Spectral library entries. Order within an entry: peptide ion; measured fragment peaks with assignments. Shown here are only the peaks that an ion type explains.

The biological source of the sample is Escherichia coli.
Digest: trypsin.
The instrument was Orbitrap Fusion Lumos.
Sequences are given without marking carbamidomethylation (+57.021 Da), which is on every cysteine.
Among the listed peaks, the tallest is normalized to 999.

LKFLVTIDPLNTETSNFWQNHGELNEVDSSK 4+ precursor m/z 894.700
120.08 377 immonium F
129.10 999 y1-H2O
159.09 261 immonium W
183.15 619 internal-PL-CO
187.14 488 internal-TI-CO
201.12 246 internal-VT
211.14 265 internal-PL
215.14 228 internal-TI
234.14 331 y2
242.19 431 b2
244.09 228 internal-NE
261.16 421 internal-FL
321.18 590 y3
325.19 596 internal-PLN
330.17 246 internal-TID
360.23 239 internal-FLV
389.25 396 b3
436.20 824 y4
440.21 284 internal-DPLN
488.32 290 internal-KFLV
601.41 333 b5
702.46 328 b6
778.36 318 y7
815.54 265 b7
930.56 662 b8
995.95 272 y17++
1037.96 330 y18-NH3++
1046.47 541 y18++
1077.50 744 y10
1110.99 306 y19++
1111.49 454 y19++ isotope
1153.01 227 y20-NH3++
1210.03 372 y21-NH3++
1328.61 265 y12
1439.64 296 y13-NH3
Confidence: high